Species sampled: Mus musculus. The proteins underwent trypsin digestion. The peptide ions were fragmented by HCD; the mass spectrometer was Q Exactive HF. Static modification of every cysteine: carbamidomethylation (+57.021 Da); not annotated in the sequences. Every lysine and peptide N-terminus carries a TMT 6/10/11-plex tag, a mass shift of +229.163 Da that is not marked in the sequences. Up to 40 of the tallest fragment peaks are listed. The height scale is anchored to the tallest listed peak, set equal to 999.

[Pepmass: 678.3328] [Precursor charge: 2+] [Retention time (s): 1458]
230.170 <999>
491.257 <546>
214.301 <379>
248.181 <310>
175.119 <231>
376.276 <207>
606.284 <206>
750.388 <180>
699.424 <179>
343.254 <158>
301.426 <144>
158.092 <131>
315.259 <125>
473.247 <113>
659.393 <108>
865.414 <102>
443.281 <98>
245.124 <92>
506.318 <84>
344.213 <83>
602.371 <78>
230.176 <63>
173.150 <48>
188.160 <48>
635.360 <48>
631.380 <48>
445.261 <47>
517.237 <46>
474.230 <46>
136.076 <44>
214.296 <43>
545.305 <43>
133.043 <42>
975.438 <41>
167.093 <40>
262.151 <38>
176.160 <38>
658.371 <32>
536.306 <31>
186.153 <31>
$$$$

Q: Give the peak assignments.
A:
y1	175.119
y2	262.151
y4	491.257
y5	606.284
b1	343.254
b2	506.318
b3	635.360
b4	750.388
b5	865.414
y1-NH3	158.092
y2-NH3	245.124
y4-H2O	473.247
y4-NH3	474.230
a1	315.259
immonium Y	136.076
cleaved tag	230.170

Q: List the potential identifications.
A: LYEDN(deam)QTSR (99%)

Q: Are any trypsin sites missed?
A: No, none.

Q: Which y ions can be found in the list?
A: y1, y2, y4 and y5.

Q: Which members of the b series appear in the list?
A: b1, b2, b3, b4 and b5.